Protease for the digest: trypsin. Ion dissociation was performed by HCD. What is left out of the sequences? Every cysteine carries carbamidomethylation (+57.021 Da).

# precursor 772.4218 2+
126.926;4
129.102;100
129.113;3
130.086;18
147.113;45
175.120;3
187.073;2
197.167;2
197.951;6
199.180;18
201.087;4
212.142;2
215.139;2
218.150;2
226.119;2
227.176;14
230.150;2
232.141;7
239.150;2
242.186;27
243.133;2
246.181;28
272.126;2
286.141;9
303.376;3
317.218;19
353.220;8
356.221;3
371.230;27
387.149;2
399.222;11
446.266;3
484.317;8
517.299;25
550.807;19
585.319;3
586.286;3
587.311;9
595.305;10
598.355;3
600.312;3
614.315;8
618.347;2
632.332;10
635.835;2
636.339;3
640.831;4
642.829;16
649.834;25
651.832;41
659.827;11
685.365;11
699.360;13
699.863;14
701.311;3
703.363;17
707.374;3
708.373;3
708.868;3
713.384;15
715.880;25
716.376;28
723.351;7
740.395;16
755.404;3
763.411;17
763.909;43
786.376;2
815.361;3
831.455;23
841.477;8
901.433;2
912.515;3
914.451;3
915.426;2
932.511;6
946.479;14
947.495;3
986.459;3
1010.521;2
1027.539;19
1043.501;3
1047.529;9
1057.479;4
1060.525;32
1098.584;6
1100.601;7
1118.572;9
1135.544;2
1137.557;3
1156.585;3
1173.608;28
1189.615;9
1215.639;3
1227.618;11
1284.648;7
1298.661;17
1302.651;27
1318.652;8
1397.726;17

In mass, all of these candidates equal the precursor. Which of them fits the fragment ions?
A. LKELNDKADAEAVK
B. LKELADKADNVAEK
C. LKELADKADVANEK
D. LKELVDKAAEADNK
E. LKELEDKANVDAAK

Answer: A

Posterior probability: 0.99
Fragment matches: y1-H2O+ 129.102; y1-NH3+ 130.086; y1+ 147.113; internal AD 187.073; internal AE 201.087; internal EL-CO 215.139; b2+ 242.186; internal EL 243.133; y2+ 246.181; internal AEA 272.126; y3+ 317.218; b3-H2O+ 353.220; b3+ 371.230; internal ADAE 387.149; y4+ 446.266; b4+ 484.317; y5+ 517.299; y11++ 587.311; b5+ 598.355; b11++ 614.315; y6+ 632.332; b12-H2O++ 640.831; y12-H2O++ 642.829; b12++ 649.834; y12++ 651.832; b13++ 699.360; b13++ iso1 699.863; y7+ 703.363; y13-NH3++ 707.374; b6+ 713.384; y13++ 715.880; y13++ iso1 716.376; p-H2O++ 763.411; p-NH3++ 763.909; y8+ 831.455; b7+ 841.477; b8+ 912.515; y9+ 946.479; b9-NH3+ 1010.521; b9+ 1027.539; y10-NH3+ 1043.501; y10+ 1060.525; b10+ 1098.584; y11-NH3+ 1156.585; y11+ 1173.608; b11+ 1227.618; y12-H2O+ 1284.648; b12+ 1298.661; y12+ 1302.651; b13+ 1397.726
Probably co-isolated: LLEAADEGKKDEVK, 2+, precursor 772.91. Ions: b2+ 227.176; b3+ 356.221; y5+ 618.347; y8+ 932.511; y9+ 1047.529; y10+ 1118.572; y12+ 1318.652